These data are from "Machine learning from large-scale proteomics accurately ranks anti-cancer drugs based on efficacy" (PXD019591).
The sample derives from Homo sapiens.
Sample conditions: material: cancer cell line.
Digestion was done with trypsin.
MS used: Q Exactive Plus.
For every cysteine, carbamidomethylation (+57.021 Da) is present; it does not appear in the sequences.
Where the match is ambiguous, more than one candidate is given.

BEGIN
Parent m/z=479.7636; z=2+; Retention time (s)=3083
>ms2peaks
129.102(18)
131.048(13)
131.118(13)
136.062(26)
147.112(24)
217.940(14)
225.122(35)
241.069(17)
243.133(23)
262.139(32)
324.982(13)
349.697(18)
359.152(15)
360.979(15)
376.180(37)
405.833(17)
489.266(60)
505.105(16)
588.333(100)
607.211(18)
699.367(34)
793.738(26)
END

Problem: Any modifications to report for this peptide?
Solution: Yes, it has acetylation on the N-terminus.

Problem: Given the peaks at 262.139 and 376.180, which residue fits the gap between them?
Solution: Here the gap is 114.041, a match for asparagine (N) with its residue mass of 114.043.

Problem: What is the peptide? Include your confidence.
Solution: (ac)-SLQVLNDK
ID confidence: 99%

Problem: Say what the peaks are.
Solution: y1-H2O (129.102), y1 (147.112), b2-H2O (225.122), b2 (243.133), y2 (262.139), y6-H2O++ (349.697), y3-NH3 (359.152), y3 (376.180), y4 (489.266), y5 (588.333), y6-NH3 (699.367)

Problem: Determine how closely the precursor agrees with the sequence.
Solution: Error -0.5 ppm vs. calculated m/z 479.7638.

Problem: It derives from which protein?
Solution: Transforming acidic coiled-coil-containing protein 3 (TACC3, Q9Y6A5), residues 2 to 9.

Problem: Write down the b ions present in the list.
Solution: b2.

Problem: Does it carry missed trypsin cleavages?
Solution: None present.